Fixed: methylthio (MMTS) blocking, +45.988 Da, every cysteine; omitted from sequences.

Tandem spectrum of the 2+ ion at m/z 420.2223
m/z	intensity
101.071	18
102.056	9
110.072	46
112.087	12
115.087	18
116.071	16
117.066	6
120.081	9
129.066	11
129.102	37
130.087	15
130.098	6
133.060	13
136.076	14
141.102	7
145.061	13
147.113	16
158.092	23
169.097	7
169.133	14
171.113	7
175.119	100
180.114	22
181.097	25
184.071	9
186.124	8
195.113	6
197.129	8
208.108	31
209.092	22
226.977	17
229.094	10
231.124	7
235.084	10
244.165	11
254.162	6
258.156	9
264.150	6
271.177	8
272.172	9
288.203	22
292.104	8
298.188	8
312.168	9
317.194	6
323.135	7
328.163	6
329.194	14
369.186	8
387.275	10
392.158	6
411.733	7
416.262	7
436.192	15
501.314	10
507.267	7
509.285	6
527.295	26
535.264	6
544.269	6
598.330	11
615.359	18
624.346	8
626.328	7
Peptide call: SGAPPTPGR - 98%
Modifications: none; Chemical formula: C35H58N12O12; Theoretical neutral mass: 838.4297 Da; Precursor mass error: +0.4 ppm; Bond coverage: 5 of 8; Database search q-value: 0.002
Peaks accounted for:
101.071	18	?
102.056	9	?
110.072	46	?
112.087	12	imm. R-NH3
115.087	18	?
116.071	16	?
117.066	6	a2
120.081	9	?
129.066	11	?
129.102	37	?
130.087	15	?
130.098	6	?
133.060	13	?
136.076	14	?
141.102	7	?
145.061	13	b2
147.113	16	?
158.092	23	y1-NH3
169.097	7	?
169.133	14	?
171.113	7	?
175.119	100	y1
180.114	22	?
181.097	25	?
184.071	9	?
186.124	8	?
195.113	6	?
197.129	8	?
208.108	31	?
209.092	22	?
226.977	17	?
229.094	10	?
231.124	7	?
235.084	10	?
244.165	11	?
254.162	6	?
258.156	9	?
264.150	6	y5^2
271.177	8	?
272.172	9	?
288.203	22	?
292.104	8	?
298.188	8	?
312.168	9	y3-NH3
317.194	6	?
323.135	7	?
328.163	6	?
329.194	14	y3
369.186	8	?
387.275	10	?
392.158	6	?
411.733	7	?
416.262	7	?
436.192	15	?
501.314	10	?
507.267	7	?
509.285	6	y5-H2O
527.295	26	y5
535.264	6	?
544.269	6	?
598.330	11	?
615.359	18	?
624.346	8	y6
626.328	7	?

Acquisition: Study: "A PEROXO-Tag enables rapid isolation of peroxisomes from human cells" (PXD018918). Sample organism: Homo sapiens. Sample details: strain: HEK293T; material: whole-cell lysate; extract: none (whole-cell digest); pool: Control-PEROXO and HA-PEROXO cells combined, high pH fractionated. For digestion, trypsin was used. The measurements were made on Q Exactive HF-X.